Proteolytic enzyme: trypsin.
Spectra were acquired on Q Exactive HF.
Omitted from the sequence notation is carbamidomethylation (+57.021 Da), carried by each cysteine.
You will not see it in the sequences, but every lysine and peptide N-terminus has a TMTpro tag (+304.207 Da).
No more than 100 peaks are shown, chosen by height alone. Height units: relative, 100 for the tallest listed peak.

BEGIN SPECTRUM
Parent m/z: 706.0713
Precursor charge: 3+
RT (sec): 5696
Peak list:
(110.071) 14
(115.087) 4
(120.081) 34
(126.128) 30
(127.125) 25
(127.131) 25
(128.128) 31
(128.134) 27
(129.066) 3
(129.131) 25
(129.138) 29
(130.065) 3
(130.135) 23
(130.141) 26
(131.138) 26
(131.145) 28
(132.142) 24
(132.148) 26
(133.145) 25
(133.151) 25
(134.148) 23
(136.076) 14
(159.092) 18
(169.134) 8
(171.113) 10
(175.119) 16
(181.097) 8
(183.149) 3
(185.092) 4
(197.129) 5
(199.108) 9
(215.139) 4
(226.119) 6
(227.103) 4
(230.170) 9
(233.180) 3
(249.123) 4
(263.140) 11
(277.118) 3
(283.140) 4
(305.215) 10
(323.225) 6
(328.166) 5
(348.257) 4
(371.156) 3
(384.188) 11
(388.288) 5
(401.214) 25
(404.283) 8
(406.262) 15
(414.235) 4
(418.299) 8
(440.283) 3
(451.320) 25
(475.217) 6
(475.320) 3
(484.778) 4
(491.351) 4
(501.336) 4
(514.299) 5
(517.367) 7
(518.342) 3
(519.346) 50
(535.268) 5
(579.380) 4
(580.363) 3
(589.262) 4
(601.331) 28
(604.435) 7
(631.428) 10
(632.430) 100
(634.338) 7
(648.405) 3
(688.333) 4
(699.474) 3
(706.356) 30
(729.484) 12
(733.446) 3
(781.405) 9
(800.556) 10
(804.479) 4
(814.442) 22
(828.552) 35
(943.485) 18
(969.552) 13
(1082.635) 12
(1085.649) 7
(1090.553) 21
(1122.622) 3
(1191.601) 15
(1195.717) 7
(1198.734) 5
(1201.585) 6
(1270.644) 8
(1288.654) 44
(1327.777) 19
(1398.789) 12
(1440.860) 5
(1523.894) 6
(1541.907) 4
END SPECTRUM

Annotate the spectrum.
y1 +R (175.119), y3 +PE (401.214), y4 +I (514.299), y5 +S (601.331), y7 +NV (814.442), y8 +E (943.485), y9 +F (1090.553), y10 +T (1191.601), y11 +P (1288.654), b1 +T (406.262), b2 +L (519.346), b3 +L (632.430), b4 +P (729.484), b5 +V (828.552), y3-NH3 (384.188), y11-H2O (1270.644), b2-H2O (501.336), b10-H2O (1398.789), a2 (491.351), a3 (604.435), a5 (800.556), int PV-CO (169.134), int PT-CO (171.113), int PT-H2O (181.097), int PV (197.129), int PT (199.108), int PE (227.103), int TF (249.123), int FE (277.118), int NVSI (414.235), int PTFE (475.217), int PTFEN (589.262), int PTFENV (688.333), Imm-F (120.081), tag ion (305.215), reporter (126.128), reporter (127.125), reporter (127.131), reporter (128.128), reporter (128.134), reporter (129.131), reporter (129.138), reporter (130.135), reporter (130.141), reporter (131.138), reporter (131.145), reporter (132.142), reporter (132.148), reporter (133.145), reporter (133.151), reporter (134.148)

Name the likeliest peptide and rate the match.
TLLPVPTFENVSIPER
Certainty: 99%